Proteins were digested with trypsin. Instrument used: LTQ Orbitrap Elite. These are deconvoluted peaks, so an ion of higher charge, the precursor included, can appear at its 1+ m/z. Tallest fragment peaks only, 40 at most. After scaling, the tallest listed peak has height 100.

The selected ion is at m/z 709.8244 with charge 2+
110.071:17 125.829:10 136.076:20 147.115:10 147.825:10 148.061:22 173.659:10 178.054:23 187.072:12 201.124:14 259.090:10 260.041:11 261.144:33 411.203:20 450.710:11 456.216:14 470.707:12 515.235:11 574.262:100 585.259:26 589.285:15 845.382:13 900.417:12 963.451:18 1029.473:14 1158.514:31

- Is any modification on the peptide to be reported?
  No reportable modification.

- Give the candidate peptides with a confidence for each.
  HSSVYPTQEELE
Confidence: 0.99

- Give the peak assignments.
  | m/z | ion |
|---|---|
| 110.071 | Imm-H |
| 136.076 | Imm-Y |
| 148.061 | y1 |
| 259.090 | int(EE) |
| 261.144 | y2 |
| 411.203 | b4 |
| 450.710 | b8++ |
| 515.235 | b9++ |
| 574.262 | b5 |
| 845.382 | y7 |
| 900.417 | b8 |
| 1029.473 | b9 |
| 1158.514 | b10 |

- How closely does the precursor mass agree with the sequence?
  The computed m/z is 709.8253; the error is therefore -1.3 ppm.

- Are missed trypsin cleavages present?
  Zero missed sites.

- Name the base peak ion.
  Ion: b5. m/z: 574.262. Corresponds to the first 5 residues (HSSVY), charge 1+.

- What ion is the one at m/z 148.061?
  What appears at m/z 148.061 is y1, namely the last residue (E), charge 1+.